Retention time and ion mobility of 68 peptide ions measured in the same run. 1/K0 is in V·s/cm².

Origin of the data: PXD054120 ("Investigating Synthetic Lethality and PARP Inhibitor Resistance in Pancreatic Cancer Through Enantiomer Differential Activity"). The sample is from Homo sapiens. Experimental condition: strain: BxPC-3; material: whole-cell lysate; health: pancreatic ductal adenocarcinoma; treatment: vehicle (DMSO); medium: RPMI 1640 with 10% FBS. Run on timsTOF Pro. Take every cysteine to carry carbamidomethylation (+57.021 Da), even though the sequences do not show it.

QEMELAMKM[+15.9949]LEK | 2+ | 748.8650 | 45.7 min | 1.042
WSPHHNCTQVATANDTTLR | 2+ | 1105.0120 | 19.3 min | 1.189
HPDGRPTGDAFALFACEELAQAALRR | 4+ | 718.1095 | 44.4 min | 1.009
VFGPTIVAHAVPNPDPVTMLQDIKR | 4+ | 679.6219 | 45.7 min | 0.981
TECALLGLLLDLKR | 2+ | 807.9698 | 52.9 min | 1.142
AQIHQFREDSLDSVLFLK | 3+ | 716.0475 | 40.4 min | 0.926
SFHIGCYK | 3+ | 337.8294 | 20.8 min | 0.704
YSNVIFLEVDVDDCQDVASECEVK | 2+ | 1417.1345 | 58.4 min | 1.394
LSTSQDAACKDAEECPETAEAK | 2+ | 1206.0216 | 19.5 min | 1.220
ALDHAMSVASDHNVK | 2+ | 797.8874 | 18.3 min | 1.049
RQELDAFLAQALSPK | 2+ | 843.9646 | 43.6 min | 1.116
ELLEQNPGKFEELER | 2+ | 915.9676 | 32.2 min | 1.099
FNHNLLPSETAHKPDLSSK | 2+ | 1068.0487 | 23.2 min | 1.197
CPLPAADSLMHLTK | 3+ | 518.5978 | 36.4 min | 0.846
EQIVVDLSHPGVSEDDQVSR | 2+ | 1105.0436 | 33.0 min | 1.218
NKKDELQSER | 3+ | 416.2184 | 9.3 min | 0.744
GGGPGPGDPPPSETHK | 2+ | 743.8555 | 12.7 min | 0.984
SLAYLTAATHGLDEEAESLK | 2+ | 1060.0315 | 42.6 min | 1.283
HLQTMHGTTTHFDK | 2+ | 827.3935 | 13.7 min | 1.081
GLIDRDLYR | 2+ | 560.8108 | 26.6 min | 0.893
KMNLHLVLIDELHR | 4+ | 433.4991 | 35.7 min | 0.770
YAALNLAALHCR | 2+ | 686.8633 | 31.1 min | 1.030
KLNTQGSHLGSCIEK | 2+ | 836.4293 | 15.7 min | 1.067
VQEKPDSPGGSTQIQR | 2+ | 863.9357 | 15.2 min | 1.057
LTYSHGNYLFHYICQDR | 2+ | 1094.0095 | 33.6 min | 1.215
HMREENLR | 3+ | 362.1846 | 10.4 min | 0.728
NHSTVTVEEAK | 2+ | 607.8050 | 12.1 min | 0.916
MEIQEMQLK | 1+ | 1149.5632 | 30.9 min | 1.213
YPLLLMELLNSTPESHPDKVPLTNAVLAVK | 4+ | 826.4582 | 56.6 min | 1.068
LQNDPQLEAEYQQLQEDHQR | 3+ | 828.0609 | 31.5 min | 1.012
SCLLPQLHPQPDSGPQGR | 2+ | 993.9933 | 29.8 min | 1.161
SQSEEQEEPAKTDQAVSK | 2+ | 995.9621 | 13.9 min | 1.132
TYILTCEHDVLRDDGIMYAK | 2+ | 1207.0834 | 37.0 min | 1.278
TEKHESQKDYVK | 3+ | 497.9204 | 6.9 min | 0.776
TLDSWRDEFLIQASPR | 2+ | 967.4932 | 41.4 min | 1.120
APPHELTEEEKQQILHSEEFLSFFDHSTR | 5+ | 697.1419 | 43.2 min | 0.920
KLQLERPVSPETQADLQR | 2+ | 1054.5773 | 25.1 min | 1.233
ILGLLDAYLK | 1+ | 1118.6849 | 50.4 min | 1.286
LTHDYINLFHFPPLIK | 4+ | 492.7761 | 49.0 min | 0.833
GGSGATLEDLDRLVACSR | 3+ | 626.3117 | 18.3 min | 0.873
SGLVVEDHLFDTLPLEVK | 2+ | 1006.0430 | 49.4 min | 1.214
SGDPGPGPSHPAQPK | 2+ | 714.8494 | 12.5 min | 0.969
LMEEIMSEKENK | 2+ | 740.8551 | 24.4 min | 1.024
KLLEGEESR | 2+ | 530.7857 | 13.5 min | 0.892
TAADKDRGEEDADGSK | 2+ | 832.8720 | 7.3 min | 1.034
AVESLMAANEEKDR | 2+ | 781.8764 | 20.9 min | 1.093
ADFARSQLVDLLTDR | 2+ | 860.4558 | 34.6 min | 1.173
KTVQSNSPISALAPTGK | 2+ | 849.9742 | 25.5 min | 1.100
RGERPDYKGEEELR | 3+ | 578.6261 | 14.4 min | 0.855
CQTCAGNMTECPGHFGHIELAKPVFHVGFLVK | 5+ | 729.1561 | 39.6 min | 1.015
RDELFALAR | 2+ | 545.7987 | 29.9 min | 0.875
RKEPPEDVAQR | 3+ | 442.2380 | 11.5 min | 0.753
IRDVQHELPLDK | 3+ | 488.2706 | 22.4 min | 0.799
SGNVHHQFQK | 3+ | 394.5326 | 7.1 min | 0.703
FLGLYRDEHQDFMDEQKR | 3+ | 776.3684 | 30.0 min | 0.968
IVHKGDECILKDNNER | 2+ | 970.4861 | 14.6 min | 1.144
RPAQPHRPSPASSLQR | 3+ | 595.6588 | 12.6 min | 0.831
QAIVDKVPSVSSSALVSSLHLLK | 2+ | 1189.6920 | 44.2 min | 1.295
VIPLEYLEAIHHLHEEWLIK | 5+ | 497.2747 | 48.6 min | 0.809
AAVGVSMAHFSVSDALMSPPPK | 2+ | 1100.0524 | 41.5 min | 1.273
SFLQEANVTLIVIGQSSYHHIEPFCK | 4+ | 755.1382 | 50.8 min | 1.024
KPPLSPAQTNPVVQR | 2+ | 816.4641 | 21.6 min | 1.052
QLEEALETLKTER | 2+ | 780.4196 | 30.7 min | 1.066
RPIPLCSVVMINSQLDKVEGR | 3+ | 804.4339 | 40.1 min | 1.065
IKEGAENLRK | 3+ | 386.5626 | 7.9 min | 0.726
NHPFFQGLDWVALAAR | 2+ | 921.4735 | 49.5 min | 1.114
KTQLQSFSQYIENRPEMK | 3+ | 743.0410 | 32.3 min | 0.955
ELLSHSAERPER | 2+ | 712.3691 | 14.3 min | 0.974